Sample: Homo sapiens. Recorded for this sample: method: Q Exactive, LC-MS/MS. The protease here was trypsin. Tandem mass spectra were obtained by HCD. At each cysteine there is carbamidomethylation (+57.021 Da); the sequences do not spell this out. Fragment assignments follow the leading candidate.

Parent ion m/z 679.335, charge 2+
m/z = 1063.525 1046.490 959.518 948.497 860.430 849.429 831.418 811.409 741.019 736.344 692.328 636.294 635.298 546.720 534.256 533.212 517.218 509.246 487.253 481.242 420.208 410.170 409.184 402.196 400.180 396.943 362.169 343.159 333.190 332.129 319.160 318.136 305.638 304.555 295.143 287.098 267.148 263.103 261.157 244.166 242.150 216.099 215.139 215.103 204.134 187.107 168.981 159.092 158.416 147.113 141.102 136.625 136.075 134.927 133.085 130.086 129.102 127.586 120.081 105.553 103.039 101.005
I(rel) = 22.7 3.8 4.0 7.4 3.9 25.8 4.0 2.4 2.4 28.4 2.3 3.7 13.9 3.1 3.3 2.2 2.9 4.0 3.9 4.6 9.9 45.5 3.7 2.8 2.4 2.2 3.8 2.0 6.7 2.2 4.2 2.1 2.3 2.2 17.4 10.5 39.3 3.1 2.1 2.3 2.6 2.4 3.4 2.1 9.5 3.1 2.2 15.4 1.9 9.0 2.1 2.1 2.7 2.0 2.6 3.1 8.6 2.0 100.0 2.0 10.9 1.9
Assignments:
147.113	y1 +K
204.134	y2 +G
319.160	y3 +D
420.208	y4 +T
534.256	y5 +N
635.298	y6 +T
736.344	y7 +T
849.429	y8 +L
948.497	y9 +V
1063.525	y10 +N(deam)
295.143	b2 +FF
410.170	b3 +N(deam)
129.102	y1-H2O
130.086	y1-NH3
187.107	y2-NH3
402.196	y4-H2O
831.418	y8-H2O
1046.490	y10-NH3
267.148	a2
215.103	int N(deam)V
215.139	int LT
216.099	int TN
263.103	int FN(deam)
362.169	int FN(deam)V
120.081	imm F
Candidate sequences:
1. FFN(deam)VLTTNTDGK, very strong
Modifications: deamidation on N3; Elemental formula: C61H92N14O21; Monoisotopic mass: 1356.6561 Da; Intensity explained: 74%; Bonds covered: 10 of 11; Species: Homo sapiens; Stretches of unproven order: none